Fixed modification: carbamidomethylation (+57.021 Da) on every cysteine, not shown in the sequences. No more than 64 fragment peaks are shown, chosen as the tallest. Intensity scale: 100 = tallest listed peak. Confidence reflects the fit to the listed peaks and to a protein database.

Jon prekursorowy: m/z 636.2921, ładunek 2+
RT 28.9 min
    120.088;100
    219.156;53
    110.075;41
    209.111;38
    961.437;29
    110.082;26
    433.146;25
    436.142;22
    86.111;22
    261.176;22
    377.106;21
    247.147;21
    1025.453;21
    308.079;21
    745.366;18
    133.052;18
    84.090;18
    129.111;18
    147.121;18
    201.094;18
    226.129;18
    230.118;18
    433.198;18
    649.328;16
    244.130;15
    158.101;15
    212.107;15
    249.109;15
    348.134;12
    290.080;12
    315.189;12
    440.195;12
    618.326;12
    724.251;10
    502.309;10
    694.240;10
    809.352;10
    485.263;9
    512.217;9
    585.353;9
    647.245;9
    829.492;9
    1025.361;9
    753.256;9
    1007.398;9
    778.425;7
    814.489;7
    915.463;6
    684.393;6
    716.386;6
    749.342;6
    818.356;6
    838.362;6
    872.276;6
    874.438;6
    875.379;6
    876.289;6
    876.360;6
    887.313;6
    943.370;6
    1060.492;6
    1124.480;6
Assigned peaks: y(5) at 649.328; y(6) at 809.352; y(8) at 1025.453; b(2) at 247.147; y(2)-NH3 at 244.130; y(4)-NH3 at 485.263; y(6)-CH4SO at 745.366; y(8)-CH4SO at 961.437
Possible identities:
1) FVSECM[+15.9949]QLNK (0.90)
Modifications: oxidation on M6; Theoretical neutral mass: 1270.5686 Da; Precursor error: +0.8 ppm; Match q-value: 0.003; Protein match: Phosphoglucosamine mutase (glmM, P25177); Position in protein: 312-321; Taxon: Helicobacter pylori; Precursor neutral mass: 1270.570 Da

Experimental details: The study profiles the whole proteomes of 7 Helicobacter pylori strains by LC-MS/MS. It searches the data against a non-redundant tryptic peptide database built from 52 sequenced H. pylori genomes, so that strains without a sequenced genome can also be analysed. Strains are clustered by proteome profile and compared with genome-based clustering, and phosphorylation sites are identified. The sample: organism: Helicobacter pylori. Proteins were cut into peptides with trypsin.